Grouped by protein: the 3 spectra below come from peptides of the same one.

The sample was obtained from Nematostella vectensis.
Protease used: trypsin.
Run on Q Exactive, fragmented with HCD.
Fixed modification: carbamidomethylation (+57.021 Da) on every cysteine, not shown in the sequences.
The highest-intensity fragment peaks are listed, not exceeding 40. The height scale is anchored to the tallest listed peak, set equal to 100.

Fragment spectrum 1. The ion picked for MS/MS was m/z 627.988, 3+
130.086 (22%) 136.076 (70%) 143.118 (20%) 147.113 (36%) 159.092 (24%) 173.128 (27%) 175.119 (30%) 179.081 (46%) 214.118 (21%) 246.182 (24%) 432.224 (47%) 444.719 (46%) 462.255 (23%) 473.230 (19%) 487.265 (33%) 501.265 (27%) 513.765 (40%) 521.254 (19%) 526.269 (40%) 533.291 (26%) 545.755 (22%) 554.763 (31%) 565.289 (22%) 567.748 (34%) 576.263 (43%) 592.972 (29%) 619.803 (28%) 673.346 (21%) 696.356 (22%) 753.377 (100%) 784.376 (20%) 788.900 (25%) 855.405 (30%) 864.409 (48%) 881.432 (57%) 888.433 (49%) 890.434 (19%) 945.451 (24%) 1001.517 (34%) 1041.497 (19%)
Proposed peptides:
  KHHAVEEGIQGYASEVK: firm
Explained peaks:
y1-NH3 130.086
imm. Y 136.076
y1 147.113
y2 246.182
b8²⁺ 444.719
y4 462.255
b9²⁺ 501.265
y10²⁺ 526.269
y5 533.291
b10²⁺ 565.289
y6 696.356
y7 753.377
y8-NH3 864.409
y8 881.432
b8 888.433
b9 1001.517

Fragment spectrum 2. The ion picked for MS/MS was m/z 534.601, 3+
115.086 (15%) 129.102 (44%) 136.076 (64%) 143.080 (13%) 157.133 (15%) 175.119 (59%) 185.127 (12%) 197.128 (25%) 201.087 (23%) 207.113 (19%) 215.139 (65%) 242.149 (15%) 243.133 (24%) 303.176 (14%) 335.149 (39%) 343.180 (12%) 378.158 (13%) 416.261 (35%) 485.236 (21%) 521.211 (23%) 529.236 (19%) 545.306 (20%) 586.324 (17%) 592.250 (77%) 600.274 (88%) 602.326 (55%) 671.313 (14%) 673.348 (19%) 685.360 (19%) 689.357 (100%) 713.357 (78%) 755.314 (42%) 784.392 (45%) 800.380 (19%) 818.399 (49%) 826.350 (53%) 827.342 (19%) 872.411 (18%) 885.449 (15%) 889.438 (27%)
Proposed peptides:
  QRDEALAESGELQR: firm
Explained peaks:
internal AL-CO 157.133
y1 175.119
internal AL 185.127
internal EA 201.087
internal EL-CO 215.139
internal LQ 242.149
internal EL 243.133
y2 303.176
y3 416.261
b4 529.236
y4 545.306
b5 600.274
y5 602.326
a6 685.360
y6 689.357
b6 713.357
b7 784.392
y7 818.399
y8-NH3 872.411
y8 889.438

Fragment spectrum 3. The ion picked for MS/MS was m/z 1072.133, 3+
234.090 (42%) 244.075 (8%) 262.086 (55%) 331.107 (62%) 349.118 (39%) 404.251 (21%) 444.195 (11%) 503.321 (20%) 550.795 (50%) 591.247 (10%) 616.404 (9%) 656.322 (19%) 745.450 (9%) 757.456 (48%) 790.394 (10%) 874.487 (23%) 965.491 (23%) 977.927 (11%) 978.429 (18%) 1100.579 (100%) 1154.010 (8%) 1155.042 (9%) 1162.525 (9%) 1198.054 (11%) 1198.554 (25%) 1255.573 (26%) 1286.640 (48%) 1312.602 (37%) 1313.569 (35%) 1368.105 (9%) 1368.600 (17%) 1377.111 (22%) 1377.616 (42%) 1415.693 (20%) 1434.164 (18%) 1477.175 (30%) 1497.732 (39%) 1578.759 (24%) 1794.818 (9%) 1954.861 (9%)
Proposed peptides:
  CTSLENDAQQLCSEYEGEPEEEIVKEK: good
Explained peaks:
a2 234.090
b2-H2O 244.075
b2 262.086
b3-H2O 331.107
b3 349.118
y3 404.251
b4-H2O 444.195
y4 503.321
y9²⁺ 550.795
b5 591.247
y5 616.404
y6 745.450
y7 874.487
y16²⁺ 977.927
y16²⁺ iso1 978.429
y9 1100.579
y19-NH3²⁺ 1154.010
y19²⁺ 1162.525
y20²⁺ 1198.054
y20²⁺ iso1 1198.554
y21²⁺ 1255.573
y11 1286.640
y22²⁺ 1312.602
y23-H2O²⁺ 1368.105
y23-NH3²⁺ 1368.600
y23²⁺ 1377.111
y23²⁺ iso1 1377.616
y12 1415.693
y25²⁺ 1477.175
y13 1578.759
y15 1794.818
y16 1954.861

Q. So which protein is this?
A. Spectrin beta chain (NEMVEDRAFT_v1g165235, A7S1C0).